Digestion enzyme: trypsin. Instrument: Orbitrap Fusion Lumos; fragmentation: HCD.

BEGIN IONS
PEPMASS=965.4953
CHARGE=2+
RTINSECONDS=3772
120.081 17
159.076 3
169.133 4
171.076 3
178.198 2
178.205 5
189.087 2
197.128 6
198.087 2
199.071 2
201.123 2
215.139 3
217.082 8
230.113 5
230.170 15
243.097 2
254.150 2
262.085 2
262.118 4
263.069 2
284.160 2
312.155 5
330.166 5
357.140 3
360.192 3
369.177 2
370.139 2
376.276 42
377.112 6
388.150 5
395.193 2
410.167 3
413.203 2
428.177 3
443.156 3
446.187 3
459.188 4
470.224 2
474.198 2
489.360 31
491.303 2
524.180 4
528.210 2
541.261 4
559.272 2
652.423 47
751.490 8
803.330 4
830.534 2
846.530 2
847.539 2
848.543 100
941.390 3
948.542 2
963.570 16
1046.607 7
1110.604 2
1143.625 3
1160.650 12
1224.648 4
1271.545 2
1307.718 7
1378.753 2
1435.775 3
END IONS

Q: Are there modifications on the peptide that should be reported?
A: Yes. Modification list: oxidation on M9 and a TMT 6/10/11-plex tag on K15.

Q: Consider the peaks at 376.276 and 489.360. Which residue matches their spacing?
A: The step is 113.084; leucine or isoleucine (L/I) has residue mass 113.084 and matches it.

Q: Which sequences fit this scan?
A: TDLTGAFNM[Oxidation]DPVYLK[TMT6plex]
Probability: 99%
Could also be: none

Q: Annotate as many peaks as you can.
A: 848.543 is y5 | 652.423 is y3 | 376.276 is y1 | 489.360 is y2 | 120.081 is Imm-F | 963.570 is y6 | 230.170 is tag ion | 1160.650 is y8-CH4SO | 217.082 is b2 | 751.490 is y4 | 1307.718 is y9-CH4SO | 1046.607 is y7-CH4SO | 197.128 is internal PV | 377.112 is internal NM[Oxidation]D | 312.155 is b3-H2O | 230.113 is internal TGA | 330.166 is b3 | 169.133 is internal PV-CO | 262.118 is internal FN | 541.261 is b6-H2O | 524.180 is internal FNM[Oxidation]D | 1224.648 is y8 | 459.188 is internal M[Oxidation]DPV | 360.192 is internal PVY | 1435.775 is y11-CH4SO | 159.076 is internal TG | 215.139 is internal LT | 413.203 is b4-H2O | 262.085 is internal NM[Oxidation] | 263.069 is internal M[Oxidation]D | 189.087 is a2 | 199.071 is b2-H2O | 1110.604 is y7 | 470.224 is b5-H2O | 1378.753 is y10-CH4SO | 559.272 is b6

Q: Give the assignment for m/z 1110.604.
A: The ion observed at m/z 1110.604 is y7. It represents the last 7 residues (MDPVYLK), charge 1+.

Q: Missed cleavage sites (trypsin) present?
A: Zero missed sites.